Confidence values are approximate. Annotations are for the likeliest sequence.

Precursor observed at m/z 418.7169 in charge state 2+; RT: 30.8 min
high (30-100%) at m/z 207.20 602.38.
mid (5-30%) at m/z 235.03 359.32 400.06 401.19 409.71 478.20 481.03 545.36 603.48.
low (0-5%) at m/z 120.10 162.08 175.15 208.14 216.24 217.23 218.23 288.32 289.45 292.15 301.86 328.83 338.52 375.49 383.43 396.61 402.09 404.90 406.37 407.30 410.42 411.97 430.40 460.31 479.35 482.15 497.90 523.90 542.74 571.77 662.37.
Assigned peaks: 175.15 [y1+]; 288.32 [y2+]; 359.32 [y3+]; 430.40 [y4+]; 545.36 [y5+]; 602.38 [y6+]; 375.49 [y7++]; 235.03 [b2+]; 292.15 [b3+]; 407.30 [b4+]; 478.20 [b5+]; 460.31 [b5-H2O+]; 207.20 [a2+]; 409.71 [parent-H2O++]; 479.35 [b5+ M+1]; 603.48 [y6+ M+1]
Sequences that fit: {"SFGN(+0.98)AAIR": "confident"}
Modified residues: deamidation on N4; Monoisotopic mass: 835.4188 Da; Backbone bonds with an ion: 7 of 7; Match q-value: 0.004; Precursor neutral mass: 835.419 Da

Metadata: organism=Magallana gigas. Conditions of this sample: material: gill mitochondria. Protease for the digest: trypsin. Fragmentation = CID. MS2 resolution: low (0.5 m/z tolerance).